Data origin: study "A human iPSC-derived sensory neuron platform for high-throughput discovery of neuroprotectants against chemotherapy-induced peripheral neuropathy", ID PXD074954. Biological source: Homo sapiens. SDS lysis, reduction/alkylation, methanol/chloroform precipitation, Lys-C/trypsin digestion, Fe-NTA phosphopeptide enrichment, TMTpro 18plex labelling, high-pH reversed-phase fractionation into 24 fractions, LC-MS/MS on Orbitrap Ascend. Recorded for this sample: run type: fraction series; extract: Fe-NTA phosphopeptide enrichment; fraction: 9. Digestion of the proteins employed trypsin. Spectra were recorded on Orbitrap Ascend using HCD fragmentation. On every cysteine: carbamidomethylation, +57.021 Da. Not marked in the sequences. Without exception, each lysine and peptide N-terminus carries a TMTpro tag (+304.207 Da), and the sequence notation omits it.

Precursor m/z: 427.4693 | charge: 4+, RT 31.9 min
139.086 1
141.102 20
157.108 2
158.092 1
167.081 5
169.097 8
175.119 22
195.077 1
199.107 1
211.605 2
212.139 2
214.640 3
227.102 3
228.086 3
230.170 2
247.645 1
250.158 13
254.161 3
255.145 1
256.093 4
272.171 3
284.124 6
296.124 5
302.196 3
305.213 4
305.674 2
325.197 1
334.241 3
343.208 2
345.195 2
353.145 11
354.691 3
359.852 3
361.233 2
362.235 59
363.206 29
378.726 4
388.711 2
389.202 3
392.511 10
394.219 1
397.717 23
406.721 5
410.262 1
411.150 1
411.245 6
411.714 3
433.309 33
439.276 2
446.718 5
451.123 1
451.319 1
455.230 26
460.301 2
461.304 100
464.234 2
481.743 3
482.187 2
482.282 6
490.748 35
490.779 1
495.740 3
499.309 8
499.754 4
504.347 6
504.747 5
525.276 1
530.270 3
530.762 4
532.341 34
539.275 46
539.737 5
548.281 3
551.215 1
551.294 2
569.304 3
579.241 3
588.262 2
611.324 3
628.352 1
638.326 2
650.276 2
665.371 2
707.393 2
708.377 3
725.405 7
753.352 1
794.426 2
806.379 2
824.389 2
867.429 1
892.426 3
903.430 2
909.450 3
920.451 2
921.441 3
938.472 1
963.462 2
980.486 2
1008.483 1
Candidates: {"GVAPADS(ph)PEAPRR": 0.99}
Molecular formula: C63[13C]7H117N20[15N]2O25P; Calculated mass: 1705.8473 Da; Source protein: Ankyrin repeat and IBR domain-containing protein 1 (ANKIB1, Q9P2G1); Precursor neutral mass: 1705.848 Da
Explained peaks:
m/z 141.10: int(AP-28)
m/z 157.11: y1-18
m/z 158.09: y1-17
m/z 169.10: int(AP)
m/z 175.12: y1
m/z 199.11: int(PE-28)
m/z 214.64: y3(2+)
m/z 227.10: int(PE)
m/z 250.16: y4(2+)
m/z 254.16: int(PR)
m/z 284.12: int(PAD)
m/z 305.21: tag ion
m/z 305.67: y5-18(2+)
m/z 325.20: int(APR)
m/z 334.24: a1
m/z 354.69: y6-17(2+)
m/z 362.24: b1
m/z 363.21: y6(2+)
m/z 392.51: y10(3+)
m/z 397.72: y7-98(2+)
m/z 410.26: y3-18
m/z 411.25: y3-17
m/z 433.31: a2
m/z 451.12: int(PADS(ph))
m/z 455.23: y8-98(2+)
m/z 461.30: b2
m/z 482.28: y4-17
m/z 490.75: y9-98(2+)
m/z 499.31: y4
m/z 504.35: a3
m/z 532.34: b3
m/z 539.28: y10-98(2+)
m/z 539.74: y9(2+)
m/z 551.29: int(PEAPR)
m/z 588.26: y10(2+)
m/z 611.32: y5-17
m/z 628.35: y5
m/z 707.39: y6-18
m/z 708.38: y6-17
m/z 725.41: y6
m/z 794.43: y7-98
m/z 909.45: y8-98
m/z 980.49: y9-98